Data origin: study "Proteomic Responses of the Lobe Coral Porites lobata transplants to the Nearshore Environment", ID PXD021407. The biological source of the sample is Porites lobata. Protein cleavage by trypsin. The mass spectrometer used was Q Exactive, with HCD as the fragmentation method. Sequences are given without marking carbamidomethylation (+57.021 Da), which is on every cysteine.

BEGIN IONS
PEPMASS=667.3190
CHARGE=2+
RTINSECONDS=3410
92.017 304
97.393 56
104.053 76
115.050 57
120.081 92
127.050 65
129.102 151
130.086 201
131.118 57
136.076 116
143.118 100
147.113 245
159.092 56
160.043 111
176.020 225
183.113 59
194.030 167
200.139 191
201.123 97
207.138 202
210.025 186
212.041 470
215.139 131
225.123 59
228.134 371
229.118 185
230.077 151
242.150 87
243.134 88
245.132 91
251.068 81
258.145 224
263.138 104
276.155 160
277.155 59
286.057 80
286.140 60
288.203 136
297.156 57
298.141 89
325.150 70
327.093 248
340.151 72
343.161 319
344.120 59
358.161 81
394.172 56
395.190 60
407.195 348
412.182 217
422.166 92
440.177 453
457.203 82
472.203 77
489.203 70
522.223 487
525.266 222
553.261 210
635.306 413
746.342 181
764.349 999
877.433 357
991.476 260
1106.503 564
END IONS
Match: GGIDNIEIDMEK [very strong]
PTMs: none
Formula: C55H92N14O22S
Error: +0.2 ppm
Organism: Porites lobata
Precursor neutral mass: 1332.623 Da
Annotation: Imm-M 104.053, b2 115.050, y1-18 129.102, y1-17 130.086, y1 147.113, a3 200.139, ID-28 internal 201.123, IE-28 internal 215.139, IE-18 internal 225.123, b3 228.134, ID internal 229.118, DN internal 230.077, IE internal 243.134, y2-18 258.145, y2 276.155, GID internal 286.140, b4-18 325.150, EID-18 internal 340.151, b4 343.161, EID internal 358.161, y3 407.195, b5-17 440.177, b5 457.203, DNIE internal 472.203, EIDM internal 489.203, y4 522.223, b6-17 553.261, y5 635.306, y6-18 746.342, y6 764.349, y7 877.433, y8 991.476, y9 1106.503